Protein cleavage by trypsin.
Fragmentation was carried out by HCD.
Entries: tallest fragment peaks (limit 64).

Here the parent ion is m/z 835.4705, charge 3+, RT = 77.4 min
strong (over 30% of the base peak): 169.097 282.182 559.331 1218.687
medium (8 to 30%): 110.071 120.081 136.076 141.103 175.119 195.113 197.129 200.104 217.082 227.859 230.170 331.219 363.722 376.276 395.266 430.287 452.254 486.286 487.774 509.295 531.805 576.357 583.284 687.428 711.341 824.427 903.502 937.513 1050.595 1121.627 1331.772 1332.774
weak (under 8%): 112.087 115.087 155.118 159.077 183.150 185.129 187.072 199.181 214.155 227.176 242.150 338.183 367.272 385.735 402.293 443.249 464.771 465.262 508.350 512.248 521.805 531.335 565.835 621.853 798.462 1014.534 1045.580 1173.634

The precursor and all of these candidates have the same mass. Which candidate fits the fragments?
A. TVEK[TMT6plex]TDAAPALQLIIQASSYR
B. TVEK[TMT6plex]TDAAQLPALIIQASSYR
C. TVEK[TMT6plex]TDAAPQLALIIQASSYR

Chosen: B (TVEK[TMT6plex]TDAAQLPALIIQASSYR).

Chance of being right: 0.99
Peak labels:
112.09: immonium R-NH3
136.08: immonium Y
141.10: internal PA-CO
159.08: internal AS
169.10: internal PA
175.12: y1+
185.13: internal AL
187.07: internal DA
199.18: internal LI-CO
200.10: internal AQ
214.16: internal QL-CO
217.08: internal TD
227.18: internal LI
230.17: tag ion
242.15: internal QL
282.18: internal LPA
338.18: y2+
385.74: b5-H2O++
395.27: internal LPAL
443.25: b6-H2O++
452.25: b6++
487.77: b7++
508.35: internal PALII
512.25: y4+
583.28: y5+
687.43: b4+
711.34: y6+
824.43: y7+
903.50: b6+
937.51: y8+
1045.58: b8+
1050.60: y9+
1121.63: y10+
1173.63: b9+
1218.69: y11+
1331.77: y12+
1332.77: y12+ isotope